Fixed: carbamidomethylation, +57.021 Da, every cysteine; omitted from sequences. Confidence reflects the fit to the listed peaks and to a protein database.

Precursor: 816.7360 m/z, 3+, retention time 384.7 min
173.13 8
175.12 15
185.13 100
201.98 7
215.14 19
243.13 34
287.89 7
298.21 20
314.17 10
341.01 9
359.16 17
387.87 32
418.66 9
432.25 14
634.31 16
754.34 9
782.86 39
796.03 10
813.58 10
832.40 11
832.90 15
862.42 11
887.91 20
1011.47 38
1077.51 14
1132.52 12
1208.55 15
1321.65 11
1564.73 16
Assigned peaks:
| m/z | ion |
|---|---|
| 432.25 | y3 +REK |
| 634.31 | y5 +SD |
| 862.42 | y7 +LD |
| 1077.51 | y9 +TN |
| 1208.55 | y10 +M |
| 1321.65 | y11 +I |
| 754.34 | y13^2 +AD |
| 1564.73 | y14 +G |
| 782.86 | y14^2 |
| 832.40 | y15^2 +V |
| 1011.47 | y18^2 +TEQ |
| 1132.52 | y20^2 +LE |
| 185.13 | b2 +IA |
| 298.21 | b3 +L |
| 887.91 | y16-NH3^2 |
| 215.14 | int LE-CO |
| 243.13 | int LE |
| 314.17 | int ALE |
| 832.90 | y15^2 M+1 |
Best match: IALETEQVGADIMTNLDSDREK
Est. probability: 99%
PTMs: none
Chemical formula: C101H170N28O40S
Calculated mass: 2447.1850 Da
Precursor error: +0.5 ppm
Explained intensity: 77%
Bond coverage: 12 of 21
Source protein: Vesicle transport v-SNARE N-terminal domain-containing protein (TRIADDRAFT_60180, B3S7I7)
Observed mass: 2447.186 Da
Order not shown by the fragments: I1-A2, T5-Q7, A10-D11, T14-N15, L16-D17, S18-D19, R20-K22

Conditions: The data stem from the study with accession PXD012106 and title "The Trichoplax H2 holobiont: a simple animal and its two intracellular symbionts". Taxonomy: Trichoplax sp. H2. Sample details: material: whole animals. Digestion protease: trypsin. The instrument in this experiment was Q Exactive; ions were fragmented by HCD.